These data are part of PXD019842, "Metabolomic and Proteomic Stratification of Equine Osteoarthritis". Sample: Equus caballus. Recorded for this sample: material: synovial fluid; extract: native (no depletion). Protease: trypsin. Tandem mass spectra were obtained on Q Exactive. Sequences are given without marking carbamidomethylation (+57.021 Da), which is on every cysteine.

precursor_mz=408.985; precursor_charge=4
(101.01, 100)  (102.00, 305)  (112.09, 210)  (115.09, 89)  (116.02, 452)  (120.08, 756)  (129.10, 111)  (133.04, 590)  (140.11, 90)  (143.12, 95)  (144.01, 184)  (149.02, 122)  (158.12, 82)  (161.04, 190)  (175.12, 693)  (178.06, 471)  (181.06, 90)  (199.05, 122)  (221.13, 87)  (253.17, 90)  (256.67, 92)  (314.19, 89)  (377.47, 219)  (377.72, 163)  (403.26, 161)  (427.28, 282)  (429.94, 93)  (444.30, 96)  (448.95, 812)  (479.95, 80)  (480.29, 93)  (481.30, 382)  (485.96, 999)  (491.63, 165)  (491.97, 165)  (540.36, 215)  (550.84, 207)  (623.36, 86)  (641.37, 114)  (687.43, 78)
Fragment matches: 175.12 is y1 +R, 444.30 is y3 +LR, 403.26 is y6^2+ +TFL, 481.30 is y8^2+ +GV, 429.94 is y11^3+ +GLR, 448.95 is y12^3+ +G, 491.63 is y13^3+ +Q, 314.19 is y2-NH3, 427.28 is y3-NH3, 540.36 is y4-NH3, 687.43 is y5-NH3, 550.84 is y9-NH3^2+, 133.04 is a1, 112.09 is immonium R-NH3, 120.08 is immonium F, 491.97 is y13^3+ 13C
Peptide call: CQGGLRGVTFLLRR 0.99
PTMs: only the fixed ones
Explained intensity: 52%
Backbone bonds with an ion: 7 of 13
From protein: Alpha-1-B glycoprotein (A1BG, F6VJR6)
Position in protein: 142-155
Organism: Equus caballus
Neutral mass: 1631.911 Da
Residues the ladder does not order: G4-R6, G7-V8, T9-L11, L12-R13